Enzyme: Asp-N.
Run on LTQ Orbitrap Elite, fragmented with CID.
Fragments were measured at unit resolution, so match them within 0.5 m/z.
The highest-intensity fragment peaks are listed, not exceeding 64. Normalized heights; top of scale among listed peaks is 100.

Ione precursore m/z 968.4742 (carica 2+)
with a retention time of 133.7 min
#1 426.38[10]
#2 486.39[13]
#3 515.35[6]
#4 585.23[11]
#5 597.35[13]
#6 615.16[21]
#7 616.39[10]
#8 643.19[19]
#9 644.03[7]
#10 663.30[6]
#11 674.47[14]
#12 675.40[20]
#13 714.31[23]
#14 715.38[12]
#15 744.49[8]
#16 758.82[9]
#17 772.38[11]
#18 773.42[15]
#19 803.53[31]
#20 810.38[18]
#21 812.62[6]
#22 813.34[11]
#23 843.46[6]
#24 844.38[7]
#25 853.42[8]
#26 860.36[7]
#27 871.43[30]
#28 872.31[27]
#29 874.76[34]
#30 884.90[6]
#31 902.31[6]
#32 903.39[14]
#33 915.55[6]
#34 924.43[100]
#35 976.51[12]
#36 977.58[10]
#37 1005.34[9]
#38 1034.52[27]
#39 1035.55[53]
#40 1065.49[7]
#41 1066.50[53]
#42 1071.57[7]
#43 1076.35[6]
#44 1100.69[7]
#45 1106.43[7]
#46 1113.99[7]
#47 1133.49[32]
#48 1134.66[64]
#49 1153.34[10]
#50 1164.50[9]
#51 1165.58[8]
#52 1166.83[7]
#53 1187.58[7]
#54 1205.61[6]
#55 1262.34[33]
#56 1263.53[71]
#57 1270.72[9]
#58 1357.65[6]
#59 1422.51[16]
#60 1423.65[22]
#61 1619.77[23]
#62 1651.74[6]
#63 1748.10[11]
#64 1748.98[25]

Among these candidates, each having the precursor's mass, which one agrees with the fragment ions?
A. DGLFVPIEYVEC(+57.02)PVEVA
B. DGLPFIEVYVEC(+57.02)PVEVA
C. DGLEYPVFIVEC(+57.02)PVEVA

The answer is B.

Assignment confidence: high
Labelled peaks: 615.16 is a_6, 643.19 is b_6, 644.03 is b_6 M+1, 674.47 is y_6, 744.49 is a_7, 772.38 is b_7, 803.53 is y_7, 843.46 is a_8, 853.42 is b_8-H2O, 871.43 is b_8, 902.31 is y_8, 1034.52 is b_9, 1065.49 is y_9, 1133.49 is b_10, 1164.50 is y_10, 1165.58 is y_10 M+1, 1262.34 is b_11, 1422.51 is b_12